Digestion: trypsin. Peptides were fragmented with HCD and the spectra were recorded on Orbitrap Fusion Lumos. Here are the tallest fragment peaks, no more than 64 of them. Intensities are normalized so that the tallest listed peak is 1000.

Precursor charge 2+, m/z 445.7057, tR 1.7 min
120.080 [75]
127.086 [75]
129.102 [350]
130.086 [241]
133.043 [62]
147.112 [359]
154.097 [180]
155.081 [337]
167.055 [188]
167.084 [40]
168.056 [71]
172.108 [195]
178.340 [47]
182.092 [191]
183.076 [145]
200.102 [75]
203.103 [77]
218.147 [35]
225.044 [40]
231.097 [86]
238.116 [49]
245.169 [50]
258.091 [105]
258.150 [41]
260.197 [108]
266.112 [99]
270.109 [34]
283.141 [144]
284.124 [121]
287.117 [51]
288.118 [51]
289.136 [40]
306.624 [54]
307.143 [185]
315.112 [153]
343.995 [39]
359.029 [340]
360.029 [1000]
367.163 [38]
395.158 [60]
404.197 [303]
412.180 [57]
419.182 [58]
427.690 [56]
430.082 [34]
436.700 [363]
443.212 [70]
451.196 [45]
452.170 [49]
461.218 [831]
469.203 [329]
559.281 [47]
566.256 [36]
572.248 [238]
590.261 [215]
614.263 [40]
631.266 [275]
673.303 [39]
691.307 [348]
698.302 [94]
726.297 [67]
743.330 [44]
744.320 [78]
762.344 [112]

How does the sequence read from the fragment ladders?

The precursor ion (m/z 445.7057, charge 2+) has a neutral mass of 889.397 Da.

The y ladder begins at 19.018 (water plus a proton) and is read from the C-terminus:
y1 147.112: +128.094 = K
y2 307.143: +160.031 = C(+57.02)
y3 404.197: +97.054 = P
y4 461.218: +57.021 = G
y5 590.261: +129.043 = E
y6 691.307: +101.046 = T
y7 762.344: +71.037 = A
Gap between the last y ion and the whole peptide (MH+): 128.06 = Q

Spectrum assigned to QATEGPC[Carbamidomethyl]K (calc. 889.396 Da).

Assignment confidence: near certain, 99%
Ion assignments: 461.218 = y4, 436.700 = prec-H2O++, 147.112 = y1, 129.102 = y1-H2O, 691.307 = y6, 155.081 = internal GP, 469.203 = b5-H2O, 404.197 = y3, 130.086 = y1-NH3, 572.248 = y5-H2O, 590.261 = y5, 172.108 = a2, 182.092 = b2-H2O, 307.143 = y2, 315.112 = internal GPC[Carbamidomethyl], 183.076 = b2-NH3, 283.141 = b3-H2O, 284.124 = b3-NH3, 762.344 = y7, 258.091 = internal PC[Carbamidomethyl], 231.097 = internal TE, 203.103 = internal TE-CO, 200.102 = b2, 127.086 = internal GP-CO, 133.043 = C(cam) immonium, 412.180 = b4-H2O, 288.118 = internal TEG, 287.117 = y5-NH3++, 673.303 = y6-H2O, 566.256 = b6-H2O, 270.109 = internal TEG-H2O